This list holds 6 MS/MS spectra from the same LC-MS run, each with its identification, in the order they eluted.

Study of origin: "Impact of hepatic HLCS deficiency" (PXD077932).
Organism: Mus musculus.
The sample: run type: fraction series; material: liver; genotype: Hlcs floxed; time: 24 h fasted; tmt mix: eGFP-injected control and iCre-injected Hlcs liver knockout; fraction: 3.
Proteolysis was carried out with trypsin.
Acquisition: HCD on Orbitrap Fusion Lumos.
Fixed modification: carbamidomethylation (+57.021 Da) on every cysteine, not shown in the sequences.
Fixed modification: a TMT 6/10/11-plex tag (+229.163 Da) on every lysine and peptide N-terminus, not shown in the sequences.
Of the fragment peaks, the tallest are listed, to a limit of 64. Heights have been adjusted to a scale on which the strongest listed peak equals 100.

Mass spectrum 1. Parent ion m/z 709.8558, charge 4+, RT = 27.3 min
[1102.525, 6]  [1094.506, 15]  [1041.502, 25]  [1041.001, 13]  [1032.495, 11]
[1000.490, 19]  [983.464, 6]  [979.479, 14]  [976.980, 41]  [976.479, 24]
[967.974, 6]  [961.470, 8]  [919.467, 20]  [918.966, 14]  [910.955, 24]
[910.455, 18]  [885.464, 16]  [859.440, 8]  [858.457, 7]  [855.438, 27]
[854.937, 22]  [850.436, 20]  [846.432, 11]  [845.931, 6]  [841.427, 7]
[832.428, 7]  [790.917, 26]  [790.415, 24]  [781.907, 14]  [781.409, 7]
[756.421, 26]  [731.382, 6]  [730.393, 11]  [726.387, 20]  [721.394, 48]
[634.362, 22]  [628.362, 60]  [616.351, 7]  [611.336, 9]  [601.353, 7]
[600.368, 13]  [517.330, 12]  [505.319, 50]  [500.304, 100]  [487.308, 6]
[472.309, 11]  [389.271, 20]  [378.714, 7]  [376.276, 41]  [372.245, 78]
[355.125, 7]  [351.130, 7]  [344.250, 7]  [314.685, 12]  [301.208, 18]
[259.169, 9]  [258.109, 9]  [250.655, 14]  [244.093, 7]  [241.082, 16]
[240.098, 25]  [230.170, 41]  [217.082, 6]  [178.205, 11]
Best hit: AAQQQEDQEQKDEESEEK
Match confidence: 99%
Identified fragments:
500.304: b3
372.245: b2
628.362: b4
505.319: y2
721.394: y4
976.980: y12^2+i
230.170: tag ion
376.276: y1
855.438: y10^2+i
790.917: y9^2+i
756.421: b5
1041.502: y13^2+i
240.098: int(QE-H2O)
790.415: y9^2
976.479: y12^2
910.955: y11-NH3^2+i
634.362: y3
854.937: y10^2
726.387: y8^2
850.436: y5
919.467: y11^2+i
1000.490: b7
910.455: y11-NH3^2
301.208: b1
885.464: b6
1094.506: y7
979.479: y6
781.907: y9-NH3^2
918.966: y11^2
1041.001: y13^2
600.368: a4
1032.495: y13-NH3^2
472.309: a3
730.393: int(EQKD)
846.432: y10-H2O^2+i
258.109: int(QE)
611.336: b4-NH3
961.470: y6-H2O
244.093: int(DQ)
344.250: a2
616.351: y3-H2O
832.428: y5-H2O
601.353: int(QKD)
781.409: y9-H2O^2
731.382: int(KDEE)
983.464: b7-NH3
967.974: y12-NH3^2
487.308: y2-H2O
845.931: y10-H2O^2
217.082: int(ES)

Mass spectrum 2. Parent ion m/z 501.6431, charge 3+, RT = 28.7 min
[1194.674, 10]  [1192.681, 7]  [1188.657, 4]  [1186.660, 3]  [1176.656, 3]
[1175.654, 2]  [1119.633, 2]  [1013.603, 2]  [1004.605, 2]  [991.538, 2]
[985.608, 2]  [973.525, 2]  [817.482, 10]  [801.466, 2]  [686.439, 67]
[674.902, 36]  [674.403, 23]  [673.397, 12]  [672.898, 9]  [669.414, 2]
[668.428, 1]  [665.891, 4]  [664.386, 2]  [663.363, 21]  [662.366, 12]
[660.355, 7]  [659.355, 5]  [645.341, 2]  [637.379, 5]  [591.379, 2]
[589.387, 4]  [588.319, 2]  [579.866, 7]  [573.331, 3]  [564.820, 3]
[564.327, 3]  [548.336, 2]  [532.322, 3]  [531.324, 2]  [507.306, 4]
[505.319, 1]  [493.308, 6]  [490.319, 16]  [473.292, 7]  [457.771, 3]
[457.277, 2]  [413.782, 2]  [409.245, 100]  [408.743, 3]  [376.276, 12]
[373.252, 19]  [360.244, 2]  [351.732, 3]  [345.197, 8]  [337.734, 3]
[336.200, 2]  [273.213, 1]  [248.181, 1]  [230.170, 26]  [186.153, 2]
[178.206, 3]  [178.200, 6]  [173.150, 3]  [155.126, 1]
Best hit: DKDPVNK
Match confidence: 99%
Identified fragments:
409.245: b3^2
686.439: y4
230.170: tag ion
490.319: y2
376.276: y1
817.482: b3
345.197: b1
579.866: y6^2
473.292: y2-NH3
589.387: y3
507.306: b5^2
457.771: b4^2
564.327: b6^2
351.732: b2^2
801.466: y5
1013.603: b5
669.414: y4-NH3
985.608: a5
668.428: y4-H2O

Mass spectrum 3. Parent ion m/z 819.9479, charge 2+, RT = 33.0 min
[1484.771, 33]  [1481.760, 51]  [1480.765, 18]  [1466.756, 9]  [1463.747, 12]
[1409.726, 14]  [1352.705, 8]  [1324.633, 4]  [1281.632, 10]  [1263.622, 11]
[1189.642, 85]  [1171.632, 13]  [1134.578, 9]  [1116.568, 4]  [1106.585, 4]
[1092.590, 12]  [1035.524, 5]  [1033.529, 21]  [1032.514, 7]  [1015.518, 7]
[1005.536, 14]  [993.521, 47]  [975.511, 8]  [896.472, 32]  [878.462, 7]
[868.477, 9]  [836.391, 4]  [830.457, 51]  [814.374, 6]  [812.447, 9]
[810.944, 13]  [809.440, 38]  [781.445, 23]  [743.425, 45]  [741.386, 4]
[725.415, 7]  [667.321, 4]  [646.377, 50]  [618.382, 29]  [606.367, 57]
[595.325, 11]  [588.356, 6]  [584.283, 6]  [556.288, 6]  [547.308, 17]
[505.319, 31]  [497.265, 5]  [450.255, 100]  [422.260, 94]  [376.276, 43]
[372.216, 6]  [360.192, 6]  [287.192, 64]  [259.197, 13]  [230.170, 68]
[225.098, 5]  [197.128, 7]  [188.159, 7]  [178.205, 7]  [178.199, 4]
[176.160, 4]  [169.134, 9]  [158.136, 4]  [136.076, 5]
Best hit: GYPVYSHTEK
Match confidence: 99%
Identified fragments:
450.255: b2
422.260: a2
1189.642: y8
230.170: tag ion
287.192: b1
606.367: y3
830.457: y5
646.377: b4
993.521: y6
743.425: y4
376.276: y1
809.440: b5
896.472: b6
505.319: y2
618.382: a4
781.445: a5
1033.529: b7
547.308: b3
1005.536: a7
810.944: precursor-H2O^2
1171.632: y8-H2O
259.197: a1
1092.590: y7
595.325: y8^2
1263.622: b9
868.477: a6
812.447: y5-H2O
1134.578: b8
169.134: int(PV-CO)
1352.705: y9
975.511: y6-H2O
1015.518: b7-H2O
197.128: int(PV)
725.415: y4-H2O
878.462: b6-H2O
588.356: y3-H2O
360.192: int(YPV)
584.283: int(PVYSH)
136.076: imm(Y)
225.098: int(SH)
497.265: y6^2
1116.568: b8-H2O
1106.585: a8

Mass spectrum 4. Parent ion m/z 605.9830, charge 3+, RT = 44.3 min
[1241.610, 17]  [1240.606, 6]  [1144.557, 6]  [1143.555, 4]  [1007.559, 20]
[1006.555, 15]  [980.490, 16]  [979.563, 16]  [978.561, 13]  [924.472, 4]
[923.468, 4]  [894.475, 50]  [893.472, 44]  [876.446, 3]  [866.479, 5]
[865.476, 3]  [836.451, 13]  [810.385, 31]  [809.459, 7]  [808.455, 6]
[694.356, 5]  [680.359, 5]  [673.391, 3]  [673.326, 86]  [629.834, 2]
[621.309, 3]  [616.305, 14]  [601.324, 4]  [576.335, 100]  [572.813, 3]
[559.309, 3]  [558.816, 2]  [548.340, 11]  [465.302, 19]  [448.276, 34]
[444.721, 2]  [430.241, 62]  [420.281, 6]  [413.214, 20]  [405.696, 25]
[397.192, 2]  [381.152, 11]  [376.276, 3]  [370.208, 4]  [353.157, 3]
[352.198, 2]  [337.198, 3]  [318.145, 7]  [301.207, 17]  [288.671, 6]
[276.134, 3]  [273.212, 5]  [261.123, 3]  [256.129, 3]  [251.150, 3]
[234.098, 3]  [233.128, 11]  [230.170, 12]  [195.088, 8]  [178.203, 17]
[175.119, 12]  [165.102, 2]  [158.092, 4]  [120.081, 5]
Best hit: AFQPYGLHGGEPGTR
Match confidence: 99%
Identified fragments:
576.335: b3
673.326: y7
430.241: y4
894.475: b6+i
893.472: b6
448.276: b2
810.385: y8
405.696: y8^2
413.214: y4-NH3
301.207: b1
979.563: a7+i
980.490: y10
1006.555: b7
616.305: y6
978.561: a7
836.451: b5
230.170: tag ion
175.119: y1
233.128: int(PY-CO)
548.340: a3
381.152: int(HGGE)
195.088: int(HG)
318.145: int(PYG)
808.455: a5
1240.606: y12
420.281: a2
273.212: a1
120.081: imm(F)
924.472: y9+i
1143.555: y11
923.468: y9
158.092: y1-NH3
865.476: a6
256.129: int(PGT)
559.309: b3-NH3
251.150: int(LH)
673.391: b4
261.123: int(PY)
276.134: int(FQ)
876.446: b6-NH3

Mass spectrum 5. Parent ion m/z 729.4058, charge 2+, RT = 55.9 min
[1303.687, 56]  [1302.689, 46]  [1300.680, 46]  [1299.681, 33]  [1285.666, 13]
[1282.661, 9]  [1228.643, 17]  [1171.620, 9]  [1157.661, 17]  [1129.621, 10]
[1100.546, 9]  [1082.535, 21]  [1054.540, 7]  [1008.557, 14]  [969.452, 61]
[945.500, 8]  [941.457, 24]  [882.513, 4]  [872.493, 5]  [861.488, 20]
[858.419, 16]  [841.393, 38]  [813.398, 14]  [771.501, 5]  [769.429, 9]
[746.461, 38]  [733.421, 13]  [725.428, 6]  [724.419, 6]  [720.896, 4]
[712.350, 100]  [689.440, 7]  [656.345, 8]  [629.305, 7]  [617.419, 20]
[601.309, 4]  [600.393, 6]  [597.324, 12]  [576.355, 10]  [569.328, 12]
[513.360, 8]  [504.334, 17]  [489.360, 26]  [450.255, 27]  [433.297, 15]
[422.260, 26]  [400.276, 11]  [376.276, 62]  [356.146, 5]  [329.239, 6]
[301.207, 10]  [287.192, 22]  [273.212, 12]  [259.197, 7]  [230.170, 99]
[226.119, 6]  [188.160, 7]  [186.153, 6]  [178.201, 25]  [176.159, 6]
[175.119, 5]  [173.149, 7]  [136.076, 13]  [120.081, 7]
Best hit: GYFDEQLK
Match confidence: 99%
Identified fragments:
712.350: b4
230.170: tag ion
376.276: y1
969.452: b6
746.461: y4
841.393: b5
450.255: b2
422.260: a2
489.360: y2
941.457: a6
287.192: b1
1082.535: b7
617.419: y3
861.488: y5
1008.557: y6
813.398: a5
136.076: imm(Y)
597.324: b3
569.328: a3
1171.620: y7
1054.540: a7
259.197: a1
120.081: imm(F)
600.393: y3-NH3
720.896: precursor-NH3^2

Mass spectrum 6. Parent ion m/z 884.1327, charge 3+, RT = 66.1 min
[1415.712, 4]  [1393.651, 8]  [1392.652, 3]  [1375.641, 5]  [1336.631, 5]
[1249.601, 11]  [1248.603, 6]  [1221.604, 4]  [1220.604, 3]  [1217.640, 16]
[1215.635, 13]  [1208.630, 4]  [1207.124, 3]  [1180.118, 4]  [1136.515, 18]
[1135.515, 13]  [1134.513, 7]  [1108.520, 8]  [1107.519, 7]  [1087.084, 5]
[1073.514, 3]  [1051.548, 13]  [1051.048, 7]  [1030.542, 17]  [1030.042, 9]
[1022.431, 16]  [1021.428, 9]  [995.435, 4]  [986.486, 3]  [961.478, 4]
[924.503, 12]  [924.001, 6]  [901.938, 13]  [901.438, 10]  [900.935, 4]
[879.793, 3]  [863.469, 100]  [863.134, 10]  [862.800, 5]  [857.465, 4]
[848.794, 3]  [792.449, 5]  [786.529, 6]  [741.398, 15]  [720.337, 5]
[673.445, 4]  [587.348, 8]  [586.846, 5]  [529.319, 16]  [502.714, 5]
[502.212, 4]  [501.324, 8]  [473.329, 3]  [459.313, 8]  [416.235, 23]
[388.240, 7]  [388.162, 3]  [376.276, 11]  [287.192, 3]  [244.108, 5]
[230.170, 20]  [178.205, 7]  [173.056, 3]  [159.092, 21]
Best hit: GEIPDMNSILDRDDLTIM(ox)K
Match confidence: 90%
Identified fragments:
416.235: b2
230.170: tag ion
529.319: b3
741.398: b5
376.276: y1
863.134: precursor-CH4SO^3+i
459.313: y2-CH4SO
501.324: a3
388.240: a2
786.529: y5-CH4SO
862.800: precursor-CH4SO^3
673.445: y4-CH4SO
900.935: b14^2
1073.514: b8
287.192: b1
986.486: b7